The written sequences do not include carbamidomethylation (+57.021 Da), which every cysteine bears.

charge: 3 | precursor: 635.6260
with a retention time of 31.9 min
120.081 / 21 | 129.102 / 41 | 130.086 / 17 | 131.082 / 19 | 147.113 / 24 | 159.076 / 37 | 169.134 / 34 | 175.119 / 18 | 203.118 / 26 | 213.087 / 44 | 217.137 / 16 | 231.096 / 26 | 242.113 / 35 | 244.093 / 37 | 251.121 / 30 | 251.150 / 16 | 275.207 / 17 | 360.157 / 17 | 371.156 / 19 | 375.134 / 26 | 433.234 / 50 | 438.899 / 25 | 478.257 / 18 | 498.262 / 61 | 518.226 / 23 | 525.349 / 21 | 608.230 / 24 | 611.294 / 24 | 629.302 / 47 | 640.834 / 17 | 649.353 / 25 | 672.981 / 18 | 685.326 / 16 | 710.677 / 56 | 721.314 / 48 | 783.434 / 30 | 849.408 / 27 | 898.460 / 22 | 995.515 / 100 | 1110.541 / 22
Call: TGTEFMQDPDEEHLKK [0.99]
Mods: none | Elemental formula: C81H125N21O30S | Theoretical neutral mass: 1903.8622 Da | Precursor error: -3.2 ppm | Intensity explained: 64% | Cleavages seen: 9 of 15 | Protein: PDZ and LIM domain protein 7 (PDLIM7, Q9NR12) | Protein positions: 174-189 | Organism: Homo sapiens | Precursor neutral mass: 1903.856 Da
Fragment assignments: imm F 120.081; y1-H2O 129.102; y1-NH3 130.086; a2 131.082; y1 147.113; b2 159.076; internal DP 213.087; internal TE 231.096; b3-H2O 242.113; internal QD 244.093; internal HL 251.150; y2 275.207; b4-H2O 371.156; internal MQD 375.134; y8++ 498.262; b5-H2O 518.226; y4 525.349; internal PDEEH 608.230; y10-NH3++ 611.294; y11++ 685.326; internal PDEEHL 721.314; y6 783.434; y7 898.460; y8 995.515; y9 1110.541

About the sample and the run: Species: Homo sapiens. Fragmentation: HCD.